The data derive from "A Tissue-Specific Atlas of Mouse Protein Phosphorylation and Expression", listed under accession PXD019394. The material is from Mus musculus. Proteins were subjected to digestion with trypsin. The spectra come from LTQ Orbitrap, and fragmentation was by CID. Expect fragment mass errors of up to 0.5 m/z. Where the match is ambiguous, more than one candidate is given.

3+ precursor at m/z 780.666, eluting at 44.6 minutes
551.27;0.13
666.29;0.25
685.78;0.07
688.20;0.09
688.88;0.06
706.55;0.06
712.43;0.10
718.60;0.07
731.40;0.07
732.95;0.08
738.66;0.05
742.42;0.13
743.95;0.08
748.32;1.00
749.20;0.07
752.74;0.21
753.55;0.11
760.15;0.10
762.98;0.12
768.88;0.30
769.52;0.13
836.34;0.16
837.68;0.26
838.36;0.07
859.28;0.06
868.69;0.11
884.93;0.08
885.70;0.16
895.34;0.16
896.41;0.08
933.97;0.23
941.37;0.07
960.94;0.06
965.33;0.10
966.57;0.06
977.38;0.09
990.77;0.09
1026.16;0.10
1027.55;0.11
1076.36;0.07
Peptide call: TSTAIMS(+79.97)HHSLEEGLDMMNR, 50% or TSTAIMSHHS(+79.97)LEEGLDMMNR, 45%
The site of the modification is ambiguous.
Taxon: Mus musculus
Observed mass: 2338.976 Da
Explained peaks for the leading candidate:
mz,ion
551.27,y4
666.29,y5
688.20,b12^2+
743.95,b13-H2O^2+
748.32,precursor-H3PO4^3+
752.74,b13^2+
836.34,y7
868.69,y14^2+
884.93,y15-H3PO4^2+
895.34,b16^2+
933.97,y15^2+
941.37,y16-H3PO4^2+
960.94,b17^2+
965.33,y8
977.38,b18-H3PO4^2+ or y17-H3PO4^2+
990.77,y16^2+
1026.16,y17^2+
1027.55,y18-H3PO4^2+